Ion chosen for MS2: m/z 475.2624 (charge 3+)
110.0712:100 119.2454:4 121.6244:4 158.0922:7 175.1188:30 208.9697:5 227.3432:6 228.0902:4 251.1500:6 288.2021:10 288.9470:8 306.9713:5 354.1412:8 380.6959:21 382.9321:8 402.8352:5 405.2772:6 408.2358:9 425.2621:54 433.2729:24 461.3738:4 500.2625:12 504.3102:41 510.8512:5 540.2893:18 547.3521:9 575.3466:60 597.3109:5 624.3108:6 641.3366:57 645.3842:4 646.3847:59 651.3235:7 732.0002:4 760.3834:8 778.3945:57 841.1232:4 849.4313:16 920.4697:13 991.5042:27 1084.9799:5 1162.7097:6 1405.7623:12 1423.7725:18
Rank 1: (tmtpro)-QAAAHTDHLR
ID confidence: 0.99
Molecular formula: C54[13C]7H99N19[15N]2O18
Bonds covered: 9 of 9
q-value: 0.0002
Taxon: Rattus norvegicus
Measured neutral mass: 1422.765 Da
Annotation:
110.0712 100 imm(H)
119.2454 4 unassigned
121.6244 4 unassigned
158.0922 7 y1-NH3
175.1188 30 y1
208.9697 5 unassigned
227.3432 6 unassigned
228.0902 4 unassigned
251.1500 6 internal HL
288.2021 10 y2
288.9470 8 unassigned
306.9713 5 unassigned
354.1412 8 internal HTD
380.6959 21 y6-H2O++
382.9321 8 unassigned
402.8352 5 unassigned
405.2772 6 a1
408.2358 9 y3-NH3
425.2621 54 y3
433.2729 24 b1
461.3738 4 unassigned
500.2625 12 b7++
504.3102 41 b2
510.8512 5 unassigned
540.2893 18 y4
547.3521 9 a3
575.3466 60 b3
597.3109 5 unassigned
624.3108 6 y5-NH3
641.3366 57 y5
645.3842 4 unassigned
646.3847 59 b4
651.3235 7 unassigned
732.0002 4 unassigned
760.3834 8 y6-H2O
778.3945 57 y6
841.1232 4 unassigned
849.4313 16 y7
920.4697 13 y8
991.5042 27 y9
1084.9799 5 unassigned
1162.7097 6 unassigned
1405.7623 12 unassigned
1423.7725 18 prec

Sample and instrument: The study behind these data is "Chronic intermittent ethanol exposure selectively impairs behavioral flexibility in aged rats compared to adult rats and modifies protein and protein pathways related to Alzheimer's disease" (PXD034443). Species: Rattus norvegicus. Sample conditions: material: hippocampus; time: young adult (8 weeks old at start); tmt mix: ethanol gavage and water gavage rats; fraction: 16. The proteins were cleaved with trypsin. Instrument for these spectra: Q Exactive HF.